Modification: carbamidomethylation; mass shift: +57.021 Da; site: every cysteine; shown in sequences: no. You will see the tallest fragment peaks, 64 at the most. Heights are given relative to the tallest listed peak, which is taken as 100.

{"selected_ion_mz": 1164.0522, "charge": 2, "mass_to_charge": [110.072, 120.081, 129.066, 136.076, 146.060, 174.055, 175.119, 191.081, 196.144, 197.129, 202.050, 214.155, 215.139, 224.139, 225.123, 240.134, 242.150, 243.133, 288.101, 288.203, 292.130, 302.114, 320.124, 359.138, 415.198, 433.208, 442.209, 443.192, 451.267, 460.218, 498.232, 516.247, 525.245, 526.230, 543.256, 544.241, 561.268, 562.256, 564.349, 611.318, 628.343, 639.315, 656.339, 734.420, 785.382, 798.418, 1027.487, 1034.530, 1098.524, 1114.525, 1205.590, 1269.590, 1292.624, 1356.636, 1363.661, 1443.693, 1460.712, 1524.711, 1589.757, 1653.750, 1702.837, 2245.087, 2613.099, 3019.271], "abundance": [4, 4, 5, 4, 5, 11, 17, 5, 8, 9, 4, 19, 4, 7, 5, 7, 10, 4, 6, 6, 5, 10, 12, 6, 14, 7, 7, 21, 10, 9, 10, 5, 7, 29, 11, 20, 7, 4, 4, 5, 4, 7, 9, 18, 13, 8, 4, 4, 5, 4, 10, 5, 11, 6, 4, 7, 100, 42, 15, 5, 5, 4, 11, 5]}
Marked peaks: 1460.712 [y14-64] | 1524.711 [y14] | 443.192 [b3-17] | 544.241 [b4-17] | 214.155 [a2] | 734.420 [y6-64] | 175.119 [y1] | 1589.757 [y15-64] | 415.198 [int. IW(+31.99)T-18] | 785.382 [b6-18] | 1292.624 [y12-64] | 543.256 [b4-18] | 498.232 [int. PASGNA] | 242.150 [b2] | 1205.590 [y11-64] | 451.267 [y3] | 460.218 [b3] | 656.339 [b5-18] | 798.418 [y6] | 442.209 [b3-18] | 224.139 [b2-18] | 561.268 [b4] | 433.208 [int. IW(+31.99)T] | 288.203 [y2] | 1653.750 [y15] | 1269.590 [y11] | 225.123 [b2-17] | 1098.524 [y9] | 1702.837 [y16-64] | 564.349 [y4] | 1363.661 [y13-64] | 1034.530 [y9-64] | 136.076 [imm(Y)] | 1027.487 [y8]
Call: QIW(+31.99)TLEPASGNANDSM(+15.99)IYLR, 90%
Modifications: dioxidation on W3 and oxidation on M16; Molecular formula: C100H155N27O35S; Calculated monoisotopic mass: 2326.0900 Da; Intensity explained: 68%; Backbone bonds with an ion: 13 of 19; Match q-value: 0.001; Measured neutral mass: 2326.090 Da

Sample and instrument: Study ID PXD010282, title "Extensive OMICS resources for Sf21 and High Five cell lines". Organisms in this study: Spodoptera frugiperda and Trichoplusia ni. Sample conditions: strain: Sf21; material: cells; extract: tryptic peptides, high pH reversed-phase prefractionated; method: MaxQuant Andromeda peak list, HCD FTMS. Protease used: trypsin. Fragment m/z values are singly charged equivalents where a charge could be assigned, and as recorded otherwise.